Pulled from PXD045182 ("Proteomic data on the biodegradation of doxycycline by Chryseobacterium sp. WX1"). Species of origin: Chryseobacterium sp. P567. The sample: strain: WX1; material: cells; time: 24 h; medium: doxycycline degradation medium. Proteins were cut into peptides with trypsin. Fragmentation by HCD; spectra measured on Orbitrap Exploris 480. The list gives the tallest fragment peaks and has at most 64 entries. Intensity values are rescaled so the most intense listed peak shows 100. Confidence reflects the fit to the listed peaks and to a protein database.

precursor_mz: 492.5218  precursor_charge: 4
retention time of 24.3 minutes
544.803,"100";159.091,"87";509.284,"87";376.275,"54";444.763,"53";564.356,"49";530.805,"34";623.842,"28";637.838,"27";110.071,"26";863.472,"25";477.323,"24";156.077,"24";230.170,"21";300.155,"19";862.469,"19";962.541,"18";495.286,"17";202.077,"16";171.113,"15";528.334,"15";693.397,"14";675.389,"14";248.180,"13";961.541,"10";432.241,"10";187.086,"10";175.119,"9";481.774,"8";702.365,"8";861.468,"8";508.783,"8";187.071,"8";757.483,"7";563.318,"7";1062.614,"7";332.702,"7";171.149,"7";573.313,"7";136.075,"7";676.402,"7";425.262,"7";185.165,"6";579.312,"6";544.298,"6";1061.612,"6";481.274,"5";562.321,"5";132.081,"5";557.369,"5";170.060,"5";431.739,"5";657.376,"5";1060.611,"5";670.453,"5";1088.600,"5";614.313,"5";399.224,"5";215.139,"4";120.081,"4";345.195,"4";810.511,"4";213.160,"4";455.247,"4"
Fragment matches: imm W at 159.091, int. AD at 187.071, cleaved tag at 230.170, b1 at 345.195, y1 at 376.275, b4^2 at 444.763, y2 at 477.323, b5^2 at 509.284, b6^2 at 544.803, y3 at 564.356, b7^2 at 637.838, y4-H2O at 675.389, y4 at 693.397, b8^2 at 702.365, y5-H2O at 861.468, b6 at 1088.600
Proposed sequence: (tmt)-DK(tmt)ADEAWESTK(tmt)
Confidence in the match: 99%
PTMs: a TMT 6/10/11-plex tag on the N-terminus, a TMT 6/10/11-plex tag on K2 and a TMT 6/10/11-plex tag on K11
Calculated monoisotopic mass: 1966.0616 Da
Precursor mass error: -1.8 ppm
Share of listed intensity explained: 54%
Order not shown by the fragments: K2-D4